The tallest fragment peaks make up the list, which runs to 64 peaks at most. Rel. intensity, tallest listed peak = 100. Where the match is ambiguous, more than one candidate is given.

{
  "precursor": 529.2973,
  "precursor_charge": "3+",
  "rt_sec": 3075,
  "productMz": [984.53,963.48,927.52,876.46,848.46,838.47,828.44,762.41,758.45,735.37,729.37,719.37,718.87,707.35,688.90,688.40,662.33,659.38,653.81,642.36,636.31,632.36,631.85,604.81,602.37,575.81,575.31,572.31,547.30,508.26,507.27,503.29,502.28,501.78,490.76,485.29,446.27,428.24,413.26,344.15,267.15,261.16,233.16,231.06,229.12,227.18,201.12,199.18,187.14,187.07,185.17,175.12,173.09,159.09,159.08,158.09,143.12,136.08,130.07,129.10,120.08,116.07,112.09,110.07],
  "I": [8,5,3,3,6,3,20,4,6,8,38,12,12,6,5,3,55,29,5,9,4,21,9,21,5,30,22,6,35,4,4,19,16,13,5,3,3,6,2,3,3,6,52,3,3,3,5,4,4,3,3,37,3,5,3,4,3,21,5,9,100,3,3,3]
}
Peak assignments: 175.12 [y1 +R] | 446.27 [y4 +TAV] | 503.29 [y5 +G] | 602.37 [y6 +V] | 659.38 [y7 +G] | 758.45 [y8 +V] | 729.37 [b6] | 828.44 [b7 +V] | 984.53 [b9 +VG] | 158.09 [y1-NH3] | 485.29 [y5-H2O] | 642.36 [y7-NH3] | 112.09 [immonium R-NH3] | 159.09 [immonium W]
Interpretation: RLSWADVVGVGTAVR
Confidence: 0.99
Mods: none
Chemical formula: C70H116N22O20
Precursor error: -2.2 ppm
Bonds covered: 7 of 14

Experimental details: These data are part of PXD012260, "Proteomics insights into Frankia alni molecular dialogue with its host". Species of origin: Frankia alni ACN14a. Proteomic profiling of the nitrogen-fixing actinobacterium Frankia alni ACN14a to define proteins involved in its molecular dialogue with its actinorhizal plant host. The protease here was trypsin. Mass spectrometer used: Q Exactive.